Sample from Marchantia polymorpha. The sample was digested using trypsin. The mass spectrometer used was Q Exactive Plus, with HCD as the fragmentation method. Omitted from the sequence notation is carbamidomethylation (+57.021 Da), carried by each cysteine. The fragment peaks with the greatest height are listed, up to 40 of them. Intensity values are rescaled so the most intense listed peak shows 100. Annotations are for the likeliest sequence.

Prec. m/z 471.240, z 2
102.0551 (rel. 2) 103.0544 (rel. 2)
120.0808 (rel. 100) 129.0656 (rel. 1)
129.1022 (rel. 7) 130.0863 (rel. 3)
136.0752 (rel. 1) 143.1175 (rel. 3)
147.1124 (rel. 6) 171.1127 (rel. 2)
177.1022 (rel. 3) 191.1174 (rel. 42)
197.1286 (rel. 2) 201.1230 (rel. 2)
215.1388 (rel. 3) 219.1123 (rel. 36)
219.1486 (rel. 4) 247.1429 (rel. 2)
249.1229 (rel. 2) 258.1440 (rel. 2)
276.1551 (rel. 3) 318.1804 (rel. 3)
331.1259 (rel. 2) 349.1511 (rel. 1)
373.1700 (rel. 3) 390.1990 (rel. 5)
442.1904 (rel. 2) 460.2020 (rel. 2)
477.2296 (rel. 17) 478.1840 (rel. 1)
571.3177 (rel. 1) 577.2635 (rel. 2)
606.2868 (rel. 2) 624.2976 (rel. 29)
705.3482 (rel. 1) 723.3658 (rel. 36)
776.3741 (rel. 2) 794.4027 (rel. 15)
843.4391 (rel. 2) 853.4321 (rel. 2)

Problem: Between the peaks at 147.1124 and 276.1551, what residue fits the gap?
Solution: The gap comes to 129.0427. The residue that fits is glutamate (E), residue mass 129.0426.

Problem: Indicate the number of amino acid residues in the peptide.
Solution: It contains 8 residues.

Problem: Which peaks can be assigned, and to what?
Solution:
147.1124,y_1 +K
276.1551,y_2 +E
390.1990,y_3 +N
477.2296,y_4 +S
624.2976,y_5 +F
723.3658,y_6 +V
794.4027,y_7 +A
219.1123,b_2 +FA
318.1804,b_3 +V
129.1022,y_1-H2O
130.0863,y_1-NH3
258.1440,y_2-H2O
373.1700,y_3-NH3
460.2020,y_4-NH3
606.2868,y_5-H2O
705.3482,y_6-H2O
191.1174,a_2
143.1175,internal AV-CO
171.1127,internal AV
219.1486,internal VF-CO
247.1429,internal VF
331.1259,internal SNE
349.1511,internal FSN
102.0551,imm E
120.0808,imm F

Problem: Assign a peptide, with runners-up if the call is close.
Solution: FAVFSNEK, 0.99